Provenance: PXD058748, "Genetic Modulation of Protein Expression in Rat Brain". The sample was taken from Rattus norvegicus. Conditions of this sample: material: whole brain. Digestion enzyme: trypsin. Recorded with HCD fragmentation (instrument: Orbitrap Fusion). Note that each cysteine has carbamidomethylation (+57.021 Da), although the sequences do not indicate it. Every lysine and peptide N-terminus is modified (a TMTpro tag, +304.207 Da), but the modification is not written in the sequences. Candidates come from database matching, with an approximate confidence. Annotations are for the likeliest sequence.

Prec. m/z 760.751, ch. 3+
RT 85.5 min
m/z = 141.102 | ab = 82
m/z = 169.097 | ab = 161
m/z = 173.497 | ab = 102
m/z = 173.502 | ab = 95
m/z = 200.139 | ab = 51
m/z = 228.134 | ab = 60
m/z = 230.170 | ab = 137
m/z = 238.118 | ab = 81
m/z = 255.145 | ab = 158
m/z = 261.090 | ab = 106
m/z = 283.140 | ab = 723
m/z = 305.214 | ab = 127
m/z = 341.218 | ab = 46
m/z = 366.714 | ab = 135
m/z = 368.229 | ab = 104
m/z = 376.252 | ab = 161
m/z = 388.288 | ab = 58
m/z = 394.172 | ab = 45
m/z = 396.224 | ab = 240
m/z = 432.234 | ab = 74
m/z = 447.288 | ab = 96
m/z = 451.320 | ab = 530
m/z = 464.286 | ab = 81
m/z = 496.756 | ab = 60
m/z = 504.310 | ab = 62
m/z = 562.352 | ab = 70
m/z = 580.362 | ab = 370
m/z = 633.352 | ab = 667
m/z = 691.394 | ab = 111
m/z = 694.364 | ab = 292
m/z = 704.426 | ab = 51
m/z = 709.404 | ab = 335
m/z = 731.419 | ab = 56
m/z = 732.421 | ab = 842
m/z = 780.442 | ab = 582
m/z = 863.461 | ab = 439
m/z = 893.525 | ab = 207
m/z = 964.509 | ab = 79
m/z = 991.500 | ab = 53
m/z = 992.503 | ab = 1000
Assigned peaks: 141.10 PA-CO internal; 169.10 PA internal; 200.14 NL-CO internal; 228.13 NL internal; 261.09 ME internal; 283.14 PAN internal; 305.21 tag ion; 341.22 NLL internal; 376.25 b1+; 396.22 PANL internal; 447.29 b2+; 451.32 y1+; 504.31 b3+; 562.35 y2-H2O+; 580.36 y2+; 633.35 b4+; 691.39 y3-H2O+; 704.43 a5+; 709.40 y3+; 732.42 b5+; 780.44 y4+; 863.46 b6+; 893.53 y5+; 964.51 a7+; 992.50 b7+
Interpretation: AAGEVMEPANLLAEEK, probability 99%
Modifications: only the fixed ones; Monoisotopic mass: 2279.2328 Da; Protein: V-type proton ATPase subunit D (Atp6v1d, A0A8I6A161); Residues: 225-240; Protein's organism: Rattus norvegicus; Neutral mass: 2279.231 Da